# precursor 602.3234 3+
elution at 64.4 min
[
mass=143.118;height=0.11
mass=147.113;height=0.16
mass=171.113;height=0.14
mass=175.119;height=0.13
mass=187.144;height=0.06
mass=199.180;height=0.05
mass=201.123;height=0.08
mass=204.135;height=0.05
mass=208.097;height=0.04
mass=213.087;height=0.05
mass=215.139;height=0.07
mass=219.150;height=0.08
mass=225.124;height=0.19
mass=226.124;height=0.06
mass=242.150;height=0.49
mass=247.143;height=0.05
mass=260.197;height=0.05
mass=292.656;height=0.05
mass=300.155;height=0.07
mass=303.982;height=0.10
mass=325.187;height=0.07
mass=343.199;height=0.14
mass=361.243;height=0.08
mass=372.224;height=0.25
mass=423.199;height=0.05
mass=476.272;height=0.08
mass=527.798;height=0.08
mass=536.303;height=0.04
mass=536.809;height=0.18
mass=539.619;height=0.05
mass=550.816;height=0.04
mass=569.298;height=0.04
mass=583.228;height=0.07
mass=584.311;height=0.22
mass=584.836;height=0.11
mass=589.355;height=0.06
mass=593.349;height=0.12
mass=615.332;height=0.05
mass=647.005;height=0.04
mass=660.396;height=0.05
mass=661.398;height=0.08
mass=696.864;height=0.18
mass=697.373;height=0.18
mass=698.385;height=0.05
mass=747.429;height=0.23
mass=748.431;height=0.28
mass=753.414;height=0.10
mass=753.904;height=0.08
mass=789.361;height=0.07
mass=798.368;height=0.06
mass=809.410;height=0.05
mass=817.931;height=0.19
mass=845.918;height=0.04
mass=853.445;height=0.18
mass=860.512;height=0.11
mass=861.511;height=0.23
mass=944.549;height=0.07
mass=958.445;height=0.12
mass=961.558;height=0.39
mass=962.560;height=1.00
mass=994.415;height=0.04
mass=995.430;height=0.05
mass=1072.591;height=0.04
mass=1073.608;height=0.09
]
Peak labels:
m/z 175.119: y1 +R
m/z 550.816: y8++
m/z 615.332: y9++ +E
m/z 696.864: y10++ +Y
m/z 753.414: y11++ +I
m/z 817.931: y12++ +E
m/z 853.445: y13++ +A
m/z 569.298: y13+++
m/z 171.113: b2 +VA
m/z 300.155: b3 +E
m/z 809.410: y12-NH3++
m/z 143.118: a2
Candidates, best first:
1. VAEIYEEELRELRR: 99%
Mods: none
Calculated monoisotopic mass: 1803.9479 Da
Bond coverage: 7 of 13
Precursor neutral mass: 1803.948 Da
Probable second peptide in the scan: IQTLSAIDTIK (2+, m/z 601.85): y1 147.113, b2 242.150, y2 260.197, b3 343.199, y3 361.243, y4 476.272, y5 589.355, y6 660.396, y7 747.429, y8 860.512, y9 961.558

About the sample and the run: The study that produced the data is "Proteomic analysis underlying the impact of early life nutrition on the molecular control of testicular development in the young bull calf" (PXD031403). Source organism: Bos taurus. Sample details: material: testes parenchyma. Digestion protease: trypsin. MS/MS on Q Exactive, fragmentation by HCD.